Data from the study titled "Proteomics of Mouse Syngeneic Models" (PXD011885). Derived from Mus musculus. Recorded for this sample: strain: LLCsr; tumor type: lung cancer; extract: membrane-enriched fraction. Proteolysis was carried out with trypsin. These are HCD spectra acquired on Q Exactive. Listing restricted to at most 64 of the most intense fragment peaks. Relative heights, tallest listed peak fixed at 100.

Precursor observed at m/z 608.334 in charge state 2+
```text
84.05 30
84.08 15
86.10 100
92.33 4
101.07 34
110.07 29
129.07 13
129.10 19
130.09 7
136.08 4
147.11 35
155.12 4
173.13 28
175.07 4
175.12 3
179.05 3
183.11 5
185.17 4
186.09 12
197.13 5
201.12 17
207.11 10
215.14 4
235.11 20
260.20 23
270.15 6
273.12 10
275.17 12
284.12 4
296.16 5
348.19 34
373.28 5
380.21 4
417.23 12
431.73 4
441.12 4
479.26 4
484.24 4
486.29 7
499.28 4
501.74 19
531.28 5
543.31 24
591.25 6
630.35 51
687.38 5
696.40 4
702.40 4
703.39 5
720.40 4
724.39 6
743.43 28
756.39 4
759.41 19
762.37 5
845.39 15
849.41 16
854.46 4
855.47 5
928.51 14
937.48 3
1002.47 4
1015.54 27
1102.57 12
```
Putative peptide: LSSGQISGPEIK
Match probability: 99%
Alternative assignments: none
Share of listed intensity explained: 61%
Cleavages seen: 9 of 11
Organism: Mus musculus
Order not shown by the fragments: G4-Q5, P9-E10
Peak assignments: y1 +K 147.11; y2 +I 260.20; y4 +PE 486.29; y5 +G 543.31; y6 +S 630.35; y7 +I 743.43; y9 +GQ 928.51; y10 +S 1015.54; y11 +S 1102.57; b2 +LS 201.12; y1-H2O 129.10; y1-NH3 130.09; y8-NH3 854.46; b2-H2O 183.11; b3-H2O 270.15; a2 173.13; internal SS 175.07; internal GQ 186.09; internal SGQ 273.12; internal GPE 284.12; imm. E-H2O 84.05; imm. K-NH3 84.08; imm. L/I 86.10; imm. Q 101.07